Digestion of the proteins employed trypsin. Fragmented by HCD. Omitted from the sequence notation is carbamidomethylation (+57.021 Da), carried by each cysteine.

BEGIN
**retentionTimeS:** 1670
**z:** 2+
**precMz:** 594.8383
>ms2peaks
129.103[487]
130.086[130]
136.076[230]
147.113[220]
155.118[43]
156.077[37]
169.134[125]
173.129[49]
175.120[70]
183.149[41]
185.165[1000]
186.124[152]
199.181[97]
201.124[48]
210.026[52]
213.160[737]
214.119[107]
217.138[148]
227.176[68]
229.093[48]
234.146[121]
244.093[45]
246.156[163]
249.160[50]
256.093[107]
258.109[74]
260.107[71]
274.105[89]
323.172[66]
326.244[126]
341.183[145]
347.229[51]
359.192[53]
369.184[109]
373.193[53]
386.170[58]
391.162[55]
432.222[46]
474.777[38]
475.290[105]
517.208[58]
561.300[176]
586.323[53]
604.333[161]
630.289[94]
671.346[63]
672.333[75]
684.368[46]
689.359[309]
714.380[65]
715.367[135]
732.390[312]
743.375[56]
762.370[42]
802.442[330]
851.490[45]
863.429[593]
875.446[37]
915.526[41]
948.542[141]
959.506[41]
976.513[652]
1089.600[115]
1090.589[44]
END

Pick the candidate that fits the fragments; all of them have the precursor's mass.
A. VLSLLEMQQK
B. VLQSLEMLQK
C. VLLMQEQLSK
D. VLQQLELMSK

Best fit: C

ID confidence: 0.99
Explained peaks:
* 129.103 = y(1)-H2O
* 130.086 = y(1)-NH3
* 147.113 = y(1)
* 173.129 = internal LS-CO
* 185.165 = a(2)
* 199.181 = internal LL-CO
* 201.124 = internal LS
* 213.160 = b(2)
* 227.176 = internal LL
* 234.146 = y(2)
* 258.109 = internal QE
* 260.107 = internal MQ
* 326.244 = b(3)
* 347.229 = y(3)
* 373.193 = internal LMQ
* 386.170 = internal QEQ
* 432.222 = y(7)++
* 475.290 = y(4)
* 517.208 = internal MQEQ
* 586.323 = precursor-NH3++
* 604.333 = y(5)
* 714.380 = b(6)
* 715.367 = y(6)-NH3
* 732.390 = y(6)
* 863.429 = y(7)
* 976.513 = y(8)
* 1089.600 = y(9)